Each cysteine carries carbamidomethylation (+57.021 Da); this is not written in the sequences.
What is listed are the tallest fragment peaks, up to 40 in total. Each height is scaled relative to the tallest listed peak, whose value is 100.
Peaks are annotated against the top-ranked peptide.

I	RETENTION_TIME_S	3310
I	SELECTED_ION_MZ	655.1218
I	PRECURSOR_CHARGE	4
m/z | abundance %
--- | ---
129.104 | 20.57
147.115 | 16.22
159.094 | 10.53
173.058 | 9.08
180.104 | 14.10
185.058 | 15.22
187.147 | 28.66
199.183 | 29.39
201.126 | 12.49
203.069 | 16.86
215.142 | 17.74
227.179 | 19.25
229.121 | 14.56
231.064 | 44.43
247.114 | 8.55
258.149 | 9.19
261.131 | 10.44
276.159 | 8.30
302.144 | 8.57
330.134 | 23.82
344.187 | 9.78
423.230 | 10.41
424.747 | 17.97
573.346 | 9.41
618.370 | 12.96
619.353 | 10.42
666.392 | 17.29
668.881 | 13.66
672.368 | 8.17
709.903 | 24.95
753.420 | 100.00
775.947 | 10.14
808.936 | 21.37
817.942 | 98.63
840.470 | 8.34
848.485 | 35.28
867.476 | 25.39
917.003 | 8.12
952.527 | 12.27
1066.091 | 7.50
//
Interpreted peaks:
129.104 → y1-H2O
147.115 → y1
199.183 → a2
227.179 → b2
618.370 → y5
917.003 → y17^2+
952.527 → y18^2+
1066.091 → y20^2+
Top hit: ILLM(+15.99)VQAGDATDKTIDAVKPFLNK
Est. probability: 90%
Also possible: -
PTMs: oxidation on M4
Backbone bonds with an ion: 6 of 23
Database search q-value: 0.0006
Species: Brochothrix thermosphacta
Measured neutral mass: 2616.458 Da

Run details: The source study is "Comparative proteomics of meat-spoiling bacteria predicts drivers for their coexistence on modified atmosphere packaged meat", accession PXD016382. The sample: material: bacterial cells; medium: meat simulation medium; time: exponential growth phase. Proteins were proteolysed with trypsin. Fragmentation: HCD; instrument: Q Exactive HF-X.